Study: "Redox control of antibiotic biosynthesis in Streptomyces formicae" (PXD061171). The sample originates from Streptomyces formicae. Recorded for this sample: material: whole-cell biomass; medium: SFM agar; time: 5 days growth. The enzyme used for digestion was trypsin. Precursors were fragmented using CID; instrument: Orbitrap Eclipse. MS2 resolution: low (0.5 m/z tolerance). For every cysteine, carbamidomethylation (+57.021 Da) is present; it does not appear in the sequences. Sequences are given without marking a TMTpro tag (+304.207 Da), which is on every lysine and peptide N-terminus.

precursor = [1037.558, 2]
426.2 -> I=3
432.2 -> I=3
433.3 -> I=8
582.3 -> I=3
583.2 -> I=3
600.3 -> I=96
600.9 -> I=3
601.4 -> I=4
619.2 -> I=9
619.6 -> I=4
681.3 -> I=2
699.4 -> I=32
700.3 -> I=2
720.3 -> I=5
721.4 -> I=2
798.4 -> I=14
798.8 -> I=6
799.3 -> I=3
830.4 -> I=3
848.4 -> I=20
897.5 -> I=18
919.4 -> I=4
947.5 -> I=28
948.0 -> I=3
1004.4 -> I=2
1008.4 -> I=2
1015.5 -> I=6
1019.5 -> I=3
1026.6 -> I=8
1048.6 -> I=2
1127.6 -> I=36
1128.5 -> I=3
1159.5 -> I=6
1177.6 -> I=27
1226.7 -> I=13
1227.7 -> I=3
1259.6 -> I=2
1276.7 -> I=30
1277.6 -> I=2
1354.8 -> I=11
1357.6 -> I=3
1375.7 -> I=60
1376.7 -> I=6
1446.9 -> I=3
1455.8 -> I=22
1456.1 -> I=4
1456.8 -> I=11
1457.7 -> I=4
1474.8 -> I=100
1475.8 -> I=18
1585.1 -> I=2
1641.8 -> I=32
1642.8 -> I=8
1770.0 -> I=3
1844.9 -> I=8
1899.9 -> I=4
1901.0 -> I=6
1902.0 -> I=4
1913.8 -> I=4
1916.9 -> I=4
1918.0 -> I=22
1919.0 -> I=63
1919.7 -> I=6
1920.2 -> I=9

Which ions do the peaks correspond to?
432.2 → y4
600.3 → y6 +PA
699.4 → y7 +V
798.4 → y8 +V
897.5 → y9 +V
1026.6 → y10 +E
1127.6 → y11 +T
1226.7 → y12 +V
1354.8 → y13 +Q
1455.8 → y14 +T
1641.8 → y16 +GE
433.3 → b1 +Q
619.2 → b3 +GE
720.3 → b4 +T
848.4 → b5 +Q
947.5 → b6 +V
1048.6 → b7 +T
1177.6 → b8 +E
1276.7 → b9 +V
1375.7 → b10 +V
1474.8 → b11 +V
1899.9 → b16
582.3 → y6-18
583.2 → y6-17
681.3 → y7-18
830.4 → b5-18
1159.5 → b8-18
1259.6 → b9-17
1357.6 → b10-18
919.4 → a6
1446.9 → a11
700.3 → y7 isotope
721.4 → b4 isotope
1128.5 → y11 isotope
1227.7 → y12 isotope
1277.6 → b9 isotope
1376.7 → b10 isotope
1475.8 → b11 isotope

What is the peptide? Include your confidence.
1. QGETQVTEVVVPAGAER, 0.99

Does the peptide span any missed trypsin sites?
None were missed.

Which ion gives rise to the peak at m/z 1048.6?
For m/z 1048.6, the assignment is b7: the first 7 residues (QGETQVT), charge 1+.

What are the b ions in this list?
b1, b3, b4, b5, b6, b7, b8, b9, b10, b11 and b16.

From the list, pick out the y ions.
y4, y6, y7, y8, y9, y10, y11, y12, y13, y14 and y16.